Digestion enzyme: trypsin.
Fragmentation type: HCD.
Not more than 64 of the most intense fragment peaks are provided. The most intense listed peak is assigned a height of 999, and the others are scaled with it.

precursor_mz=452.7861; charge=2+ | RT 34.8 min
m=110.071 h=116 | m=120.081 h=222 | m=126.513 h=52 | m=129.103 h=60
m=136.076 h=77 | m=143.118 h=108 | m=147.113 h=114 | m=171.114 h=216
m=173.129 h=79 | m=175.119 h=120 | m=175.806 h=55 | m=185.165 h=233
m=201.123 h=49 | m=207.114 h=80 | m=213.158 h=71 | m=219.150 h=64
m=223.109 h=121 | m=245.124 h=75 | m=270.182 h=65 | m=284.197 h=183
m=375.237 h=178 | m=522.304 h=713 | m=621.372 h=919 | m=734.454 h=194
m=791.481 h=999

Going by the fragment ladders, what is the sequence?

The uncharged mass of the precursor at m/z 452.7861 (2+) is 903.558 Da.

y series (read from the C-terminus; start 19.018, water plus a proton):
y1 175.119: +156.101 = R
y3 375.237: +200.118 = possibly L/I + S, or T + V (order not shown)
y4 522.304: +147.067 = F
y5 621.372: +99.068 = V
y6 734.454: +113.082 = L/I
y7 791.481: +57.027 = G
From the final y ion to the whole peptide (MH+): 113.08 = L/I

Take a proton (1.007) as the start and read the b series from the N-terminus:
b2 171.114: +170.107 = possibly A + V, or G + L/I (order not shown)
b3 284.197: +113.083 = L/I

What the steps support is LGLVF(200.118 Da)R; they leave the rest open. I and L are not distinguished.

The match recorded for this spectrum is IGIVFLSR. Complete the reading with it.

LS weighs 200.116, for the gap of 200.118.
The whole peptide comes to 903.554 Da, against 903.558 measured.

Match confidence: near certain
Fragment annotation: 120.081 = Imm-F | 143.118 = a2 | 171.114 = b2 | 173.129 = internal LS-CO | 175.119 = y1 | 185.165 = internal IV-CO | 201.123 = internal LS | 213.158 = internal IV | 245.124 = y2-NH3 | 270.182 = internal GIV | 284.197 = b3 | 375.237 = y3 | 522.304 = y4 | 621.372 = y5 | 734.454 = y6 | 791.481 = y7